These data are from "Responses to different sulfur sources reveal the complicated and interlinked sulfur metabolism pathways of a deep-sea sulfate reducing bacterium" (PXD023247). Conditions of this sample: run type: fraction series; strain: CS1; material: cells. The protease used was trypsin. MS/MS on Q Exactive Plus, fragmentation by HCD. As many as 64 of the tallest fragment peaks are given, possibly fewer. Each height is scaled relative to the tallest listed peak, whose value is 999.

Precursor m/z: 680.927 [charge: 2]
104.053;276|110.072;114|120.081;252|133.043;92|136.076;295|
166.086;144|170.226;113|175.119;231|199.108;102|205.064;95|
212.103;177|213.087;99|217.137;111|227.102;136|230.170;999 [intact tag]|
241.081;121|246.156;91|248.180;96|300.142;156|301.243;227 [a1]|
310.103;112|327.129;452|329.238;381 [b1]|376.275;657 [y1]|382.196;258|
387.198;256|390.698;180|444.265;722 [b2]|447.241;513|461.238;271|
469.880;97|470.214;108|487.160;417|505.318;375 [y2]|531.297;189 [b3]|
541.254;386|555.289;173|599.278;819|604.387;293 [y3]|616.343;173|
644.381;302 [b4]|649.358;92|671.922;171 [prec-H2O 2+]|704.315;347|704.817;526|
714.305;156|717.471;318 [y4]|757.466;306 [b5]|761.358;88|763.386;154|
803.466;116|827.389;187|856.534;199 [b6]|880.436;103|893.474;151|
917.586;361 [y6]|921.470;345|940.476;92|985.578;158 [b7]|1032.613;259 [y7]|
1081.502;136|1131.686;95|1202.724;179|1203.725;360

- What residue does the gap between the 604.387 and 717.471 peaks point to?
  The peaks are 113.084 apart, matching leucine or isoleucine (L/I) with residue mass 113.084.

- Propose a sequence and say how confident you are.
  (tmt)-VDSILVEK(tmt) 99%